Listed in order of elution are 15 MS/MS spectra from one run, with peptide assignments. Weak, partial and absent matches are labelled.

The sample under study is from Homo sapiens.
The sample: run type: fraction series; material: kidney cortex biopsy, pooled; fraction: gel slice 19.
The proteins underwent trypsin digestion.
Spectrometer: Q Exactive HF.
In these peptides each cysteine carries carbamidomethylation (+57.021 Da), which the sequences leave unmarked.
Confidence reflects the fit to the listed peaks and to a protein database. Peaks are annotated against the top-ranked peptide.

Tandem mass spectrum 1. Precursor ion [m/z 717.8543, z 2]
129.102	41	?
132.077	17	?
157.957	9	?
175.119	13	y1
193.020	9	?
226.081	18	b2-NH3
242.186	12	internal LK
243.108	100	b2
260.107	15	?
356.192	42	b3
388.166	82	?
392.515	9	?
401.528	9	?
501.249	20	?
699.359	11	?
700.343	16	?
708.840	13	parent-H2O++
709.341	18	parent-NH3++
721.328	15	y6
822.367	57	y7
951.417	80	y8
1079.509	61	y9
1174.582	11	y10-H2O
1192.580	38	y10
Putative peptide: NQLKETTE[Methyl]AACR
Confidence: good
Other possibilities: none in contention
Share of listed intensity explained: 67%; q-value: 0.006

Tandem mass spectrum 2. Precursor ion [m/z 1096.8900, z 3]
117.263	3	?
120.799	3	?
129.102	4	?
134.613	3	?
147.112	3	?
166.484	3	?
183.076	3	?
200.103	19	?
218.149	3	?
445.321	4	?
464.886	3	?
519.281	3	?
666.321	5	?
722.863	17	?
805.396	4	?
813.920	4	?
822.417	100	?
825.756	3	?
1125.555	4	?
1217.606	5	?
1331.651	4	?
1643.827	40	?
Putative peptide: unidentified

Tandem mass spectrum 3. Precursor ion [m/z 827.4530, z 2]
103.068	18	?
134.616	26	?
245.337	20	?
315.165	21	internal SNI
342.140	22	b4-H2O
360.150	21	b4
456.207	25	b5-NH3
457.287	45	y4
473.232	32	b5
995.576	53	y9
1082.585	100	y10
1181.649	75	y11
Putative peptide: SASNIVSPQEALPGRK
Confidence: good
Other possibilities: none in contention
Share of listed intensity explained: 86%; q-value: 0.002; Cleavage: one end was not made by the enzyme

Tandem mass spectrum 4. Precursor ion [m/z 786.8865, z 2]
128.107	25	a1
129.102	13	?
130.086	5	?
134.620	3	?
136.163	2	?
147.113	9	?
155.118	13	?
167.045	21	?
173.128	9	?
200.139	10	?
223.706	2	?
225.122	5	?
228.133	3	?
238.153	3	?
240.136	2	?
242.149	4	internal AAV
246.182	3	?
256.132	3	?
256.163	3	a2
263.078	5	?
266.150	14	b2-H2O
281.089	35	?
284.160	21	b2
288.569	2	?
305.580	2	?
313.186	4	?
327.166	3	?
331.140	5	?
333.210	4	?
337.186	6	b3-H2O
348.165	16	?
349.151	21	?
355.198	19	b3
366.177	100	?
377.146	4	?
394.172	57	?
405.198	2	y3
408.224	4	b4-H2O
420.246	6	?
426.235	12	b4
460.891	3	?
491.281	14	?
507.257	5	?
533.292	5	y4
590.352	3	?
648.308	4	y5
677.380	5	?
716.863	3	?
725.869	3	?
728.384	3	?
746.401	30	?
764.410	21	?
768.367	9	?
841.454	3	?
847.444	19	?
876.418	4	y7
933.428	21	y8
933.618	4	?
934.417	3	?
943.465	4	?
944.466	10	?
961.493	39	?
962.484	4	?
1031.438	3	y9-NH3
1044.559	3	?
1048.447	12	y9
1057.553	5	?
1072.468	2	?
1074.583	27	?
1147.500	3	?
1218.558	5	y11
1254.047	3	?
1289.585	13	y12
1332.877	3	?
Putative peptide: [Acetyl]-LQAAVDGPMDKKEE
Confidence: good
Other possibilities: none in contention
Share of listed intensity explained: 23%; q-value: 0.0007

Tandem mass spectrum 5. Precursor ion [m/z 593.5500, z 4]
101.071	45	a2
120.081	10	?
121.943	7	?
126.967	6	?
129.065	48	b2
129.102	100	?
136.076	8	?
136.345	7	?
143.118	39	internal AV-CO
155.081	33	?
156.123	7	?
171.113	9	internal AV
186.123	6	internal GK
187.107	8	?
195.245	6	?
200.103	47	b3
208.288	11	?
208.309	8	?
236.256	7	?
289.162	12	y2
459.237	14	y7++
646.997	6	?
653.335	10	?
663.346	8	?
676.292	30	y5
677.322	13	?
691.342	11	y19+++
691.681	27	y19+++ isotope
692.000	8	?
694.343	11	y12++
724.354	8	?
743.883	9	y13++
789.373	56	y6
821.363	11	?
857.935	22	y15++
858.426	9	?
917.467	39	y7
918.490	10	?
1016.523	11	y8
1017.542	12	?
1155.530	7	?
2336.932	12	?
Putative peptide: GAAVDGGKLDVGNAEVKLEEENR isolated at M+1
Confidence: fair
Other possibilities: none in contention

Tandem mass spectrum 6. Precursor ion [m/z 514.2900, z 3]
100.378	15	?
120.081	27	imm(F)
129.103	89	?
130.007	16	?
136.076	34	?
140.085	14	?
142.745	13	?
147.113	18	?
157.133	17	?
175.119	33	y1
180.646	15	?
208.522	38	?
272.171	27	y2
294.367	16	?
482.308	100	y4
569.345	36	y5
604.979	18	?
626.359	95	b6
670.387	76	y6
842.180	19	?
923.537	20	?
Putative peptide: LRSPTAPFTSPLPR isolated at M+1
Confidence: good
Other possibilities: none in contention
Share of listed intensity explained: 54%; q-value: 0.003

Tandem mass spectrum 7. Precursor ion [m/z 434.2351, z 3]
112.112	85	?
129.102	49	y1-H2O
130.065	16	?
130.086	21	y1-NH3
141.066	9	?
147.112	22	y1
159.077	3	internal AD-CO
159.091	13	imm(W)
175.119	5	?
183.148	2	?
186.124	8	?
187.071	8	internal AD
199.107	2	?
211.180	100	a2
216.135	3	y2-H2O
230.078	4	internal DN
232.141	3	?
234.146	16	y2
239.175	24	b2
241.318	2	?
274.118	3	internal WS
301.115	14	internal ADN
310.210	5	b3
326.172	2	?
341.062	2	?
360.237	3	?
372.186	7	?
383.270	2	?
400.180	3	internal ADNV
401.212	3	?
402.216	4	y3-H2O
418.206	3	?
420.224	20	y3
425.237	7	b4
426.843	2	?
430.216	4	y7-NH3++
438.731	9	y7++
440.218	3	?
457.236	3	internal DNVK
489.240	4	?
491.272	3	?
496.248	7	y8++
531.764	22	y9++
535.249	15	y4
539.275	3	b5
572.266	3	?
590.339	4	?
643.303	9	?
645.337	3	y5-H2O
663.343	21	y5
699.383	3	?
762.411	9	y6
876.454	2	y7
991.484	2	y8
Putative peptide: [Delta:H(2)C(2)]-VIADNVKDWSK
Confidence: good
Other possibilities: none in contention
Share of listed intensity explained: 69%; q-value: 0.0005

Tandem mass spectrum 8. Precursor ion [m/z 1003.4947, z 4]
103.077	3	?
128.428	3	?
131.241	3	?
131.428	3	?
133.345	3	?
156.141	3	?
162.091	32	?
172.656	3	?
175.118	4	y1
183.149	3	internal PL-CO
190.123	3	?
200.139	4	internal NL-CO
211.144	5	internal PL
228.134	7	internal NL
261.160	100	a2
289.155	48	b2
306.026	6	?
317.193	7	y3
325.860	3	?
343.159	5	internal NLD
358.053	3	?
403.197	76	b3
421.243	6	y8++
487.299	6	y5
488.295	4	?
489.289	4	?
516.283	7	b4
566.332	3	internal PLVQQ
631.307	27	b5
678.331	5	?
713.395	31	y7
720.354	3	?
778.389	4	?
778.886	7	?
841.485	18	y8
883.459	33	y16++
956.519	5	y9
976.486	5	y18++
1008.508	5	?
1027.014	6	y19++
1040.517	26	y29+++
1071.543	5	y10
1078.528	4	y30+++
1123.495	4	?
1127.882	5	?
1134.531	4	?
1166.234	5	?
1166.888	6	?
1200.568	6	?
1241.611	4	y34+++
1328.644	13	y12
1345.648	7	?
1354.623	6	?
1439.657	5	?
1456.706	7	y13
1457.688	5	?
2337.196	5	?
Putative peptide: [Delta:H(2)C(2)]-VYNLDFNPPHVHGIDDVTGEPLVQQEDDKPEAVAAR
Confidence: good
Other possibilities: none in contention
Share of listed intensity explained: 75%; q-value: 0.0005

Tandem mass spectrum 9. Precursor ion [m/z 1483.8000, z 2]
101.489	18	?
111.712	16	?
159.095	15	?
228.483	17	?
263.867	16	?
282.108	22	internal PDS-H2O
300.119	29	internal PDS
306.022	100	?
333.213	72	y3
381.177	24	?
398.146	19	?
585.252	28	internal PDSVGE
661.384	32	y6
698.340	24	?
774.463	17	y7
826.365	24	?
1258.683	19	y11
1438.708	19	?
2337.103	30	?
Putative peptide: SIPDSVGELQVIELNLNQNQISQISVK isolated at M+1
Confidence: tentative
Other possibilities: none in contention

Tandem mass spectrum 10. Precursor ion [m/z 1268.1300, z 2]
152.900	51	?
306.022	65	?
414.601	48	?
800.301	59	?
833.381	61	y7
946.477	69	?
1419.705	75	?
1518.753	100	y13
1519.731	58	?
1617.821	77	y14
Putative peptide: QLADGSMDVVVCTLVLCSVQSPR isolated at M+1
Confidence: tentative
Other possibilities: none in contention

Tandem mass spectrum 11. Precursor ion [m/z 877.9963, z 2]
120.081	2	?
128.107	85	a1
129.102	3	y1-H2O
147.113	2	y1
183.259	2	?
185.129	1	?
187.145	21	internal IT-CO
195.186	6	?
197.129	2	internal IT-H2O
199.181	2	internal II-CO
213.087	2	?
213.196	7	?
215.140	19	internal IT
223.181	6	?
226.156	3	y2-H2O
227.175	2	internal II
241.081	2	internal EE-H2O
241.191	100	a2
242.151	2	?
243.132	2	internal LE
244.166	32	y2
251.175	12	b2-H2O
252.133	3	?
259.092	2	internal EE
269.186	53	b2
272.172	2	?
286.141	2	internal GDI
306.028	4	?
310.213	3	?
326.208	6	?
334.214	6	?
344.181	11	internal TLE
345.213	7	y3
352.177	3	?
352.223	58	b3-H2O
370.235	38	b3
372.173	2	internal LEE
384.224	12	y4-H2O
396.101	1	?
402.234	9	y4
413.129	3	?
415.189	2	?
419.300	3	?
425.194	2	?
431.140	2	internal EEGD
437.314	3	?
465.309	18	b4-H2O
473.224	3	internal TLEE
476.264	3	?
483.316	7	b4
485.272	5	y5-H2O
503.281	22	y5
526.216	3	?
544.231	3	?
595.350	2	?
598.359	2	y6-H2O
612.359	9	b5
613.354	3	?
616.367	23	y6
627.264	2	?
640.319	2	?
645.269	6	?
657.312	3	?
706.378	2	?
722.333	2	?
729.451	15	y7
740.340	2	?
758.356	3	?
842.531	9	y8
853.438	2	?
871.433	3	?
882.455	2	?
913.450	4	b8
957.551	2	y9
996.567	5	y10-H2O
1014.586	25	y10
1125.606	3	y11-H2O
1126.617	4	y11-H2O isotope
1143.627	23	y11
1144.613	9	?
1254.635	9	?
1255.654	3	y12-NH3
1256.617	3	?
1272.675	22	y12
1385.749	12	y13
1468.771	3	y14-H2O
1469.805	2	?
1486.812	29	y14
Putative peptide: [Acetyl]-IITLEEGDIILTGTPK
Confidence: good
Other possibilities: none in contention
Share of listed intensity explained: 84%; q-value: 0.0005

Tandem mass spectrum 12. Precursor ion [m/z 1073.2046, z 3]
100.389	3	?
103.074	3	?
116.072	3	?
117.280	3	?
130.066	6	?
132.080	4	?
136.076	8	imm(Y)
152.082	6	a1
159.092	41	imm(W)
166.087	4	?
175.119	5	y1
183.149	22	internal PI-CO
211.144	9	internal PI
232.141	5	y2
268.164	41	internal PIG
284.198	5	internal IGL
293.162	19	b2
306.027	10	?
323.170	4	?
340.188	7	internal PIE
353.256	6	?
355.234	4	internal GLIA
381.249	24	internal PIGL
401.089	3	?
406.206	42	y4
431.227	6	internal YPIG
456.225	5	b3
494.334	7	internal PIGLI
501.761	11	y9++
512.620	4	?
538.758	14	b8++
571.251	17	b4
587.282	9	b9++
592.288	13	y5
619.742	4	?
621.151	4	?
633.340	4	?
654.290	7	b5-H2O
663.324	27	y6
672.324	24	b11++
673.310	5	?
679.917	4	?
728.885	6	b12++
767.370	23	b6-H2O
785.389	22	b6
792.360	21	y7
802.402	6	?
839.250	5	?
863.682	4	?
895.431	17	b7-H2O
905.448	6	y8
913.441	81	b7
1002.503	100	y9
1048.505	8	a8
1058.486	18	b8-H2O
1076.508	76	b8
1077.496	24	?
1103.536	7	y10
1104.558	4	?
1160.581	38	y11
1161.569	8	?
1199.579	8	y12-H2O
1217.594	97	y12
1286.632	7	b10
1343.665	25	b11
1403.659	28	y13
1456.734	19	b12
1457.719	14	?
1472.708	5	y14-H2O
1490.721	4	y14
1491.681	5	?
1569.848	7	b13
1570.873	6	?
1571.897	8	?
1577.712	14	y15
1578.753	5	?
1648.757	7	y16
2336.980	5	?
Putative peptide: [Acetyl]-HLYDTLQYPIGLIASSWGGTPIEAWSSGR
Confidence: good
Other possibilities: none in contention
Share of listed intensity explained: 86%; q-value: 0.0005

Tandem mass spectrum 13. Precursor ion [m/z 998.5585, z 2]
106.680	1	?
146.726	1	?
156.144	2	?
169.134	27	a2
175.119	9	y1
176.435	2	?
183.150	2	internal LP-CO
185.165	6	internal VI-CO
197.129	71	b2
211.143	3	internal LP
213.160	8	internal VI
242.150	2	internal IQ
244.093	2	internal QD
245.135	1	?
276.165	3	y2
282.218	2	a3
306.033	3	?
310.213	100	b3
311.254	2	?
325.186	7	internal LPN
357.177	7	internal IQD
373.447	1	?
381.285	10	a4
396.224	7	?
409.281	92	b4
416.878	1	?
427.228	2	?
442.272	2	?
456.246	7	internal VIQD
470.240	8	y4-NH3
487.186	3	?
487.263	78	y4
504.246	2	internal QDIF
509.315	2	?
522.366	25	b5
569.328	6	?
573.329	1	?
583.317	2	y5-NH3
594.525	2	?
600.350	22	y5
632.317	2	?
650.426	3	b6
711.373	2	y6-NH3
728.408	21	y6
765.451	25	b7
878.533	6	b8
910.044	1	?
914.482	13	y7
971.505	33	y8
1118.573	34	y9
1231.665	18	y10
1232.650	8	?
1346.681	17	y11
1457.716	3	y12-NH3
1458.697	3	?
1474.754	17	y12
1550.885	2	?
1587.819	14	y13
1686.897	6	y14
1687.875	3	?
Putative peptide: [Delta:H(2)C(2)]-AVIVIQDIFGWQLPNTR
Confidence: good
Other possibilities: none in contention
Share of listed intensity explained: 93%; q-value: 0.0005

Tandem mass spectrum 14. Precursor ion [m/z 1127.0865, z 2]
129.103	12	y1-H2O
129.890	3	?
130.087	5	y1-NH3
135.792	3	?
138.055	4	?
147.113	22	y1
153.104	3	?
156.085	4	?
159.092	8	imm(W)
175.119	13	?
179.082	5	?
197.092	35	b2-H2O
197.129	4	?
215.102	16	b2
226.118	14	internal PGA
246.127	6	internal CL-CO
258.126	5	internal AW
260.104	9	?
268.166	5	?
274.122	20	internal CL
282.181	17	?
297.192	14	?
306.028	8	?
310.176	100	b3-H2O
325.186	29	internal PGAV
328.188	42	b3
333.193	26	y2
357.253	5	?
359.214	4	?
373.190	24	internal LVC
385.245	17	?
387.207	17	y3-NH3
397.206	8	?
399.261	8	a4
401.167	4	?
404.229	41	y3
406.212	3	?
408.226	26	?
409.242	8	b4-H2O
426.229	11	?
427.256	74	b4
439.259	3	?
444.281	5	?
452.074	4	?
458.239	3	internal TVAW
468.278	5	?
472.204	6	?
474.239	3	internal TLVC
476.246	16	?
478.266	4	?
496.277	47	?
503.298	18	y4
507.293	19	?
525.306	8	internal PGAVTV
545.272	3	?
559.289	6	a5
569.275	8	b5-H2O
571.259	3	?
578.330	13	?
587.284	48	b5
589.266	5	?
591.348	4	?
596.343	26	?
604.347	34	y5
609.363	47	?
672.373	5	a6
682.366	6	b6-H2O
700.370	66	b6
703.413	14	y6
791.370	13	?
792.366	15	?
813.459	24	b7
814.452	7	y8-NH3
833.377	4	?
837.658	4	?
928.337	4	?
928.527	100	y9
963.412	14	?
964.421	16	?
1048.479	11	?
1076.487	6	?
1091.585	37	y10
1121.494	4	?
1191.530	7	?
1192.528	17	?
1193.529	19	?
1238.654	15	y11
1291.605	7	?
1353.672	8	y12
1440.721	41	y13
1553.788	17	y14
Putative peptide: [Acetyl]-ATLVCLISDFYPGAVTVAWK
Confidence: good
Other possibilities: none in contention
Share of listed intensity explained: 65%; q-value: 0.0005

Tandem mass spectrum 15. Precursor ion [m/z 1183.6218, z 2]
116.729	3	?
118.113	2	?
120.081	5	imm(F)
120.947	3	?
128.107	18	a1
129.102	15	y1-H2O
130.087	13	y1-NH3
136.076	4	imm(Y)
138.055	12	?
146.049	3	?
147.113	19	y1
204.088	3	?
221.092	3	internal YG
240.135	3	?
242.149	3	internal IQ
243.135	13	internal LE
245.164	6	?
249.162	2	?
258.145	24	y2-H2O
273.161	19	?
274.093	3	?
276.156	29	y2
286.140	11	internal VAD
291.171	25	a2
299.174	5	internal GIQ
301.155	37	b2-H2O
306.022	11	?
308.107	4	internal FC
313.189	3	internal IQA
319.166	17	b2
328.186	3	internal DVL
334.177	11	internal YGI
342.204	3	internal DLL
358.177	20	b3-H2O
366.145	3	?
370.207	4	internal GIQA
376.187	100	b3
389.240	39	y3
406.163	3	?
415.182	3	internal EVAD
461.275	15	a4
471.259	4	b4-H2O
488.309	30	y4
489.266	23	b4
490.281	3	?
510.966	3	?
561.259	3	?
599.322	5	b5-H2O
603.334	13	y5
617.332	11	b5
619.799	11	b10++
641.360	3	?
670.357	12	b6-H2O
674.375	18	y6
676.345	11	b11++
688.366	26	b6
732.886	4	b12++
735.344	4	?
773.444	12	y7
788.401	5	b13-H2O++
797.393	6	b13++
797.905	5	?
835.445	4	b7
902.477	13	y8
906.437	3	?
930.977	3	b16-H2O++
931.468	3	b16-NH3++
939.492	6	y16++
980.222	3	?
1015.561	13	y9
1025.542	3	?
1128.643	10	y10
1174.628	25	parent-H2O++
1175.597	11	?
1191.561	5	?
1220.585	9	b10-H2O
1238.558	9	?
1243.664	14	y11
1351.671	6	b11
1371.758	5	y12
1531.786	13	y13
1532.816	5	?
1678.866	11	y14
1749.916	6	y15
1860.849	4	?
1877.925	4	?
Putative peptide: [Acetyl]-LYGIQAFCKDLLEVADVLEK
Confidence: fair
Other possibilities: none in contention